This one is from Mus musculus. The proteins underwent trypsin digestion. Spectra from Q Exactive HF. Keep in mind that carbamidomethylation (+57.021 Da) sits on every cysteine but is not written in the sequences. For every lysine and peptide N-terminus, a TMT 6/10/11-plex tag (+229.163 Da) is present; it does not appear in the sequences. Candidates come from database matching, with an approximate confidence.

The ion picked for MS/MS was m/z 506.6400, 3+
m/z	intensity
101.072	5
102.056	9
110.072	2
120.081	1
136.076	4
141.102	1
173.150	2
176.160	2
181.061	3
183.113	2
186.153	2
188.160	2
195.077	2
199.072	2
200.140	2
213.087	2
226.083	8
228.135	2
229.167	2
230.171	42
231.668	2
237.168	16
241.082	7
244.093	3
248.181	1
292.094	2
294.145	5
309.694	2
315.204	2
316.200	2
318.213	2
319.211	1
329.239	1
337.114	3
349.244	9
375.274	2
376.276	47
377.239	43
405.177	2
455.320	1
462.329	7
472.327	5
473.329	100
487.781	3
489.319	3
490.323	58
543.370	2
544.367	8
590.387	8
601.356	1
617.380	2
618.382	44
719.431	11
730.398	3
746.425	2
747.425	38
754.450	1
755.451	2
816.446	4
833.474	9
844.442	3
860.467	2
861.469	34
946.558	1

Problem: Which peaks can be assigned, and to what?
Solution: 376.276 = y_1+, 473.329 = y_2+, 237.168 = y_2++, 544.367 = y_3+, 377.239 = b_1+, 490.323 = b_2+, 618.382 = b_3+, 747.425 = b_4+, 861.469 = b_5+, 455.320 = y_2-H2O+, 601.356 = b_3-NH3+, 730.398 = b_4-NH3+, 844.442 = b_5-NH3+, 349.244 = a_1+, 462.329 = a_2+, 590.387 = a_3+, 719.431 = a_4+, 833.474 = a_5+, 200.140 = internal NL-CO, 226.083 = internal EN-H2O, 228.135 = internal NL, 244.093 = internal EN, 101.072 = Q immonium, 102.056 = E immonium, 120.081 = F immonium, 230.171 = intact tag

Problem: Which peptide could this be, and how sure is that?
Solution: FLQENLAPK, 90%

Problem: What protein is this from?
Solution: Isovaleryl-CoA dehydrogenase, mitochondrial (Ivd, Q9JHI5), residues 57 to 65.

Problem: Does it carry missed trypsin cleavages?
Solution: It has none.

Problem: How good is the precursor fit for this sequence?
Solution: Against the calculated m/z of 506.6412, the error is -2.5 ppm.